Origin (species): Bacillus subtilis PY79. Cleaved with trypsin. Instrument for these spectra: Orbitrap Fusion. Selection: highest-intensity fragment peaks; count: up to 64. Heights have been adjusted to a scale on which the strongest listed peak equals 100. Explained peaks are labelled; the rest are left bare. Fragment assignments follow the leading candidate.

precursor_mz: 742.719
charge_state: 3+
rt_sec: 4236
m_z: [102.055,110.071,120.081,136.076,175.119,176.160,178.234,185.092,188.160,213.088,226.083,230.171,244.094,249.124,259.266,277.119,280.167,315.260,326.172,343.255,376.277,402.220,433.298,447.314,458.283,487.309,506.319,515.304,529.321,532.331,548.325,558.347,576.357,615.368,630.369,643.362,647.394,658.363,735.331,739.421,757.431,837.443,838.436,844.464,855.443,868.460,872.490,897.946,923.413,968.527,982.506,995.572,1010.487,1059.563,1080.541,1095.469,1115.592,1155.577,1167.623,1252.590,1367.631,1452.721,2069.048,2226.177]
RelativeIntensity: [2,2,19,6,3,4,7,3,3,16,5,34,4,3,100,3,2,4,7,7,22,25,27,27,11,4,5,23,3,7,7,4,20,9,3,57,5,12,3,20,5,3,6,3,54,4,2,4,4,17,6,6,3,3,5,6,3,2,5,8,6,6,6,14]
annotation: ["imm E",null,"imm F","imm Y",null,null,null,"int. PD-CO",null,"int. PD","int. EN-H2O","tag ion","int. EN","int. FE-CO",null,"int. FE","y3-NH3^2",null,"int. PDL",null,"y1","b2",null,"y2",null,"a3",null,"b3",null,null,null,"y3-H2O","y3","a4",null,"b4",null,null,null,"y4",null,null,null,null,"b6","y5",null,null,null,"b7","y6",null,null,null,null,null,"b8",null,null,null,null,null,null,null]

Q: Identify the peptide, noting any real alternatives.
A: [TMT6plex]-GDIQPDLFENEYEAK[TMT6plex] [90%]